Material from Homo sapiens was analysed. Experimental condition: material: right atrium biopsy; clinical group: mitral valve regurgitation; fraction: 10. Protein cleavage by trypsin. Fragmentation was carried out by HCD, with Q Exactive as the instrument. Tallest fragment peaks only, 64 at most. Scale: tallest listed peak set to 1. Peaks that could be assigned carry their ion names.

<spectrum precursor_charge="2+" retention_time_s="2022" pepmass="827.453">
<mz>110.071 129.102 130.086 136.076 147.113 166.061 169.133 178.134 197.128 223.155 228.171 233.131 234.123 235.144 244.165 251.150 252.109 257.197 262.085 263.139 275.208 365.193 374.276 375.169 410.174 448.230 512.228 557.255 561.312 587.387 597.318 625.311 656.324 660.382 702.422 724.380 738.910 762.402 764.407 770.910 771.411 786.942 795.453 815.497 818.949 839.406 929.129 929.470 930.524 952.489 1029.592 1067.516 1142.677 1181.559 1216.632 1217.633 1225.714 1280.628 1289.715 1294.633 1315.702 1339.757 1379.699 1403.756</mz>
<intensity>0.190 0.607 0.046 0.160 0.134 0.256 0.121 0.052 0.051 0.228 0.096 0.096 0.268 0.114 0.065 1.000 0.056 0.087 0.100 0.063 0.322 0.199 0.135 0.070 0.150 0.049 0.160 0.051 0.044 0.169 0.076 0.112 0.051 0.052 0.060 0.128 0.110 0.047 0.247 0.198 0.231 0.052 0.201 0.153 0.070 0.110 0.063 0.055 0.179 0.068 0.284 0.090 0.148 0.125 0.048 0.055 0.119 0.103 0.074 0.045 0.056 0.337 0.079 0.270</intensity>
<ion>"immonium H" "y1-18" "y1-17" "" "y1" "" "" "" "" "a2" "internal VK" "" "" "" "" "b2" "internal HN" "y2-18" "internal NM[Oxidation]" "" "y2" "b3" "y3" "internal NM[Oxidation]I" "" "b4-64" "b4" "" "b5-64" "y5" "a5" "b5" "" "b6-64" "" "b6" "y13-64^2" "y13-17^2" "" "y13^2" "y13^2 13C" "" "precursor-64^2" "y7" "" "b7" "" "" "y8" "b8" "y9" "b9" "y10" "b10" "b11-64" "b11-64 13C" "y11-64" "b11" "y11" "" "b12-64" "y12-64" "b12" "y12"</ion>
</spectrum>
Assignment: LHNM[Oxidation]IVDLDNVVKK
Posterior probability: 99%
Alternative assignments: none in contention
Modifications: oxidation on M4
Chemical formula: C72H124N20O22S
Theoretical neutral mass: 1652.8920 Da
Backbone bonds with an ion: 13 of 13
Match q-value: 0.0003
Species: Homo sapiens
Observed mass: 1652.891 Da